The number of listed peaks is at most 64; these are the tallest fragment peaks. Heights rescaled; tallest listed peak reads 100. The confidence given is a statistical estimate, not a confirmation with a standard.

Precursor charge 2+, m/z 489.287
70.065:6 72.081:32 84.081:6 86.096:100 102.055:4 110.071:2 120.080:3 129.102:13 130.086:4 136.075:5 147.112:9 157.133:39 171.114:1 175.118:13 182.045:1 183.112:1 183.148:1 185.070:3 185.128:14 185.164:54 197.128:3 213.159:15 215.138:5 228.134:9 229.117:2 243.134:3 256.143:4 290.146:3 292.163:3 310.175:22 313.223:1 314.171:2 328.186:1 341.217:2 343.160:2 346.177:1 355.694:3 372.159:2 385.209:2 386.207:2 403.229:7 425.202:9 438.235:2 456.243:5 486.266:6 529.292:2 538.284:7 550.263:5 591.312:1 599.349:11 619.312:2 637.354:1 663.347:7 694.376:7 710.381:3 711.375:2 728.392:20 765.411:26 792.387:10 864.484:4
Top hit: LVAGVLDYK [99%]
Calculated mass: 976.5593 Da | Backbone bonds with an ion: 8 of 8 | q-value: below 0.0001 | Protein: Carnitine O-acetyltransferase (MEDL_67264, A0A8S3VE65) | Protein positions: 90-98 | Protein's organism: Mytilus edulis | Neutral mass: 976.559 Da
Fragment annotation:
y1 +K	147.11
y2 +Y	310.18
y3 +D	425.20
y4 +L	538.28
y5 +V	637.35
y6 +G	694.38
y7 +A	765.41
y8 +V	864.48
b2 +LV	213.16
b4 +AG	341.22
y1-H2O	129.10
y1-NH3	130.09
y2-H2O	292.16
a2	185.16
a4	313.22
internal VA	171.11
internal VAG	228.13
internal LD	229.12
internal VLD	328.19
internal GVLD	385.21
V immonium	72.08
K-NH3 immonium	84.08
L/I immonium	86.10
Y immonium	136.08

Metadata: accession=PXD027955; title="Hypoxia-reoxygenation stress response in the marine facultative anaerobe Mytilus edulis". The sample originates from Mytilus edulis. Sample conditions: material: digestive gland mitochondria; extract: phosphoprotein enrichment; treatment: normoxic control. Proteins were proteolysed with trypsin. Acquired on Q Exactive.